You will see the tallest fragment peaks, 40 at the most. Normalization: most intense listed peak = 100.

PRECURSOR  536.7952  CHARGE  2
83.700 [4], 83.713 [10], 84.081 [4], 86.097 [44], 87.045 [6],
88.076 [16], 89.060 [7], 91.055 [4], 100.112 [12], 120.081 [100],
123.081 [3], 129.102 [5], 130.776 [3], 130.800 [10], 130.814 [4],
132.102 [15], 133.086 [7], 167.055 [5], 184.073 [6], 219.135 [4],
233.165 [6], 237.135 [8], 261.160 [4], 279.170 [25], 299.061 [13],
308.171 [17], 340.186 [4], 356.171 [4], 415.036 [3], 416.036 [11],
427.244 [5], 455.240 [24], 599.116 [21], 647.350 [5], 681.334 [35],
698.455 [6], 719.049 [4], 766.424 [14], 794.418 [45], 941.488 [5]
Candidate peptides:
1. VHAFPELFL (confidence 0.99)
Molecular formula: C54H77N11O12 | Calculated monoisotopic mass: 1071.5753 Da | Error: +0.5 ppm | Share of listed intensity explained: 66% | Species: Homo sapiens
Assignments: 132.10 (y1), 279.17 (y2), 237.14 (b2), 308.17 (b3), 455.24 (b4), 681.33 (b6), 794.42 (b7), 941.49 (b8), 261.16 (y2-H2O), 427.24 (a4), 766.42 (a7), 340.19 (internal PEL), 356.17 (internal HAF), 86.10 (imm L/I), 120.08 (imm F)

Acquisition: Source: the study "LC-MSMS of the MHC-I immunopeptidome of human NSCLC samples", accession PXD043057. The sample was sourced from Homo sapiens. Recorded for this sample: material: lung tumor tissue; clinical group: non-small cell lung carcinoma; extract: MHC class I immunoprecipitation (W6/32), eluted peptides. Take into account that no protease digestion was applied to these peptides. Data acquired on orbitrap.